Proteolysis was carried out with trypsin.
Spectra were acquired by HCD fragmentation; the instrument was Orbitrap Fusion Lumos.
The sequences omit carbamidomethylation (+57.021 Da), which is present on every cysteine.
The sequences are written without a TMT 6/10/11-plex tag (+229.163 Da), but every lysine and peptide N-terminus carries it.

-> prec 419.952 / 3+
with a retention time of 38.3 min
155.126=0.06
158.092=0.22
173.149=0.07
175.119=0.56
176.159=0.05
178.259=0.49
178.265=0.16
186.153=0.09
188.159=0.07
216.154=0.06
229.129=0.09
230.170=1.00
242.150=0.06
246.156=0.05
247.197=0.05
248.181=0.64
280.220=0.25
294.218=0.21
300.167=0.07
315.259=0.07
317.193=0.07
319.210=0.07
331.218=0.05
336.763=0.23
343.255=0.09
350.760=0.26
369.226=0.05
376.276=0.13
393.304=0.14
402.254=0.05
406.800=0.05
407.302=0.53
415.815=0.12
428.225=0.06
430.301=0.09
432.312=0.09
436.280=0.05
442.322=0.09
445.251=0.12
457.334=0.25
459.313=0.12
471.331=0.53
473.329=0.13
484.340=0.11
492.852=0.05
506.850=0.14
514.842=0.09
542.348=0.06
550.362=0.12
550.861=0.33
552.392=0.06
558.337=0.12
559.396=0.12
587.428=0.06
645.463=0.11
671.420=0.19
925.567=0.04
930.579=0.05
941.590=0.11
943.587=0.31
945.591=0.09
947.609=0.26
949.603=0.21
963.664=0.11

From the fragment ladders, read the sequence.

The neutral mass calculated from the precursor m/z 419.952 and charge 3+ is 1256.834 Da.

With water plus a proton (19.018) as the starting point, the y ladder from the C-terminus reads:
y1 175.119: +156.101 = R
y2 246.156: +71.037 = A
y3 317.193: +71.037 = A
y4 445.251: +128.058 = Q
y5 558.337: +113.086 = L/I
y6 671.420: +113.083 = L/I
How far from the last y ion to MH+? 586.42 = K(+229.16) with the terminal +229.16

The peptide comes out as KLLQAAR, calculated mass 1256.833 Da. The masses do not tell L from I, so that choice is not read from the ladders.

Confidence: 99%
Ion assignments:
ion	m/z
cleaved tag	230.17
y1	175.12
b4^2	471.33
b3^2	407.30
b2^2	350.76
y1-NH3	158.09
b1^2	294.22
y6	671.42
b5^2	506.85
y4	445.25
y5	558.34
y2-NH3	229.13
y3	317.19
y3-NH3	300.17
y4-NH3	428.23
b1	587.43
y2	246.16